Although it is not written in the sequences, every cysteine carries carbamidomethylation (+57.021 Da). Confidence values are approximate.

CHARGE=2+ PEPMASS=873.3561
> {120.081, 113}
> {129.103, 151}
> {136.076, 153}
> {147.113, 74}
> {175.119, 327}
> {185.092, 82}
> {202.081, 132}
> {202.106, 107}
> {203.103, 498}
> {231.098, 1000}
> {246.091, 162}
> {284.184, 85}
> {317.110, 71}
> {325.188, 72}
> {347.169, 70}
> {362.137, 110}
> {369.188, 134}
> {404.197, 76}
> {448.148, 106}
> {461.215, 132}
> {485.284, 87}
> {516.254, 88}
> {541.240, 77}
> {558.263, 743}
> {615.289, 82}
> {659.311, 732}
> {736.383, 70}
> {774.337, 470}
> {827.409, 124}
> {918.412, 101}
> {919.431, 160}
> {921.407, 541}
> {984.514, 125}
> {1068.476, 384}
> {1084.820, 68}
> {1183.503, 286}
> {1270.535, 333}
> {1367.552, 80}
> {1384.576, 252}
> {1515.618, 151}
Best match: TEMNSDFFDTPNGDR, almost certain
Modifications: none; Monoisotopic mass: 1744.6999 Da; Precursor mass error: -1.3 ppm; Explained intensity: 79%; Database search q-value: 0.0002; Taxon: Ectocarpus siliculosus; Observed mass: 1744.698 Da
Peaks accounted for:
ion	m/z
Imm-F	120.08
y1	175.12
int. NS	202.08
a2	203.10
b2	231.10
int. MN	246.09
int. NSD	317.11
y3	347.17
b3	362.14
int. MNSD	448.15
y4	461.22
y5-NH3	541.24
y5	558.26
y6	659.31
y7	774.34
y8	921.41
y9	1068.48
y10	1183.50
y11	1270.54
y12-NH3	1367.55
y12	1384.58
y13	1515.62

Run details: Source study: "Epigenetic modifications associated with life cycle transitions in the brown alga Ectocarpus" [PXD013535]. The sample originates from Ectocarpus siliculosus. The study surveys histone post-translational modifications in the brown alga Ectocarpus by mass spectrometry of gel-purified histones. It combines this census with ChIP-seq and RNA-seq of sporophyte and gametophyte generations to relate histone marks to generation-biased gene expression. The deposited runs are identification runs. Sample details: strain: Ec32; material: histones from isolated nuclei; extract: acid-extracted histones, SDS-PAGE gel band, protease digest. The digest was prepared with trypsin. Instrument: Q Exactive HF-X; fragmentation: HCD.